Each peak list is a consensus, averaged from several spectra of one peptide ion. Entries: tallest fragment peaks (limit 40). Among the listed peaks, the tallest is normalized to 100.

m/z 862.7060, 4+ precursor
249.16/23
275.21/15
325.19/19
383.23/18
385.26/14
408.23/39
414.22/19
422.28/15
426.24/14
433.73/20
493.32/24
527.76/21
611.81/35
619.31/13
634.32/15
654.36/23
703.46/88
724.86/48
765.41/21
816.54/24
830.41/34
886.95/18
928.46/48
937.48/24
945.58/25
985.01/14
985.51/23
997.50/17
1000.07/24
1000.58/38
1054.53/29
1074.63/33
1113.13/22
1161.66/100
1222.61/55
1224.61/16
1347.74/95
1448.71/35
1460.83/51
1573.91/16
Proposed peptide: YLHTLHTMGPAPEPN(deam)LTILWSEELPIAFKK (confidence 99%)
PTMs: deamidation on N15; Chemical formula: C162H247N37O44S; Explained intensity: 71%; Protein match: PFL-like enzyme TdcE (tdcE, P42632); Location: 361-390; Species: Escherichia coli
Peak labels: 249.16 = a2+, 275.21 = y2+, 414.22 = b3+, 422.28 = y3+, 433.73 = b7++, 493.32 = y4+, 527.76 = b9++, 611.81 = b11++, 703.46 = y6+, 724.86 = b13++, 765.41 = b6+, 816.54 = y7+, 945.58 = y8+, 985.51 = b18-H2O++, 997.50 = b8+, 1000.58 = y17++, 1054.53 = b9+, 1074.63 = y9+, 1161.66 = y10+, 1222.61 = b11+, 1347.74 = y11+, 1448.71 = b13+, 1460.83 = y12+, 1573.91 = y13+

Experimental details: The sample comes from Escherichia coli. The method of fragmentation was HCD.